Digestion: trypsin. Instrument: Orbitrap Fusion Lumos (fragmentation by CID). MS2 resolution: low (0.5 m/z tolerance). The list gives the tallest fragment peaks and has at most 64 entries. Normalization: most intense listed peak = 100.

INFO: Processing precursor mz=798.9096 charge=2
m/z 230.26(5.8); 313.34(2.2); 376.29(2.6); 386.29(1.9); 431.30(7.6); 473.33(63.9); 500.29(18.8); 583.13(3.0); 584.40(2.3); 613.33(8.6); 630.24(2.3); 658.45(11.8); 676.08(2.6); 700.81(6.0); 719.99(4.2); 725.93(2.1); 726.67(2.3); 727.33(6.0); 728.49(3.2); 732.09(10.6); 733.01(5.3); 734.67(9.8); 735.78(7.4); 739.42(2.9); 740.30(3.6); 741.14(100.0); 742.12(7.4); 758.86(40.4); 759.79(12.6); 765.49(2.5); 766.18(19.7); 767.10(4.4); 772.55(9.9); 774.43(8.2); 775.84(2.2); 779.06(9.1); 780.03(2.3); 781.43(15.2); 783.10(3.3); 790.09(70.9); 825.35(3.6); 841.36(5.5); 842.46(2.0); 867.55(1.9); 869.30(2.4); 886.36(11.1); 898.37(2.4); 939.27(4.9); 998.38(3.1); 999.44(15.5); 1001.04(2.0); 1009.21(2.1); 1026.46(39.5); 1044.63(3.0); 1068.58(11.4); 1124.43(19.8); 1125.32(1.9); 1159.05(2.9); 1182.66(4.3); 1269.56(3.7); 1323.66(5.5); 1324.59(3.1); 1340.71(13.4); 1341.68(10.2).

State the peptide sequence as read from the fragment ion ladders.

Precursor neutral mass is 1595.805 Da (m/z 798.9096, charge state 2+).

Take water plus a proton (19.018) as the start and read the y series from the C-terminus:
y1 376.29: +357.27 = K(+229.16)
y2 473.33: +97.04 = P
y4 658.45: +185.12 = perhaps A + N, or G + Q (order unknown)
y5 772.55: +114.10 = N
y6 886.36: +113.81 = N
y7 999.44: +113.08 = L/I
Step from the last y ion to MH+: 597.37 = an open gap

We read the b series from the N-terminus, starting from a proton (1.007):
b2 431.30: +430.29 = perhaps N + S, after taking off the terminal +229.16 (order unknown)
b(n) 825.35: +394.05 = an open gap
b(n) 939.27: +113.92 = N
b(n) 1124.43: +185.16 = perhaps A + N, or G + Q (order unknown)
From the last b ion to the whole peptide (MH+ - H2O): 454.37 = perhaps K(+229.16) + P (order unknown)

Across the two ladders, b 431.30 to the complement of y 999.44: 167.08 = an open gap

These steps get as far as {430.29}{167.08}LNN{185.16}PK[TMT6plex], leaving the gaps open. L = Leu or Ile.

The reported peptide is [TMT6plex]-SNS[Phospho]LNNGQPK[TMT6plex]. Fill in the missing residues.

430.29 = [TMT6plex]-SN (calculated 430.238)
167.08 = S[Phospho] (calculated 166.998)
185.16 = GQ (calculated 185.080)
Peptide mass: 1595.807 Da (calculated).

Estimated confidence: 0.95
Annotation:
376.29 y1
431.30 b2
473.33 y2
500.29 b3-H3PO4
584.40 y3-NH3
613.33 b4-H3PO4
658.45 y4
727.33 b5-H3PO4
728.49 b5-H3PO4 isotope
772.55 y5
790.09 prec-H2O++
825.35 b5
841.36 b6-H3PO4
842.46 b6-H3PO4 isotope
886.36 y6
898.37 b7-H3PO4
939.27 b6
999.44 y7
1026.46 b8-H3PO4
1068.58 y8-H3PO4
1124.43 b8
1125.32 b8 isotope
1182.66 y9-H3PO4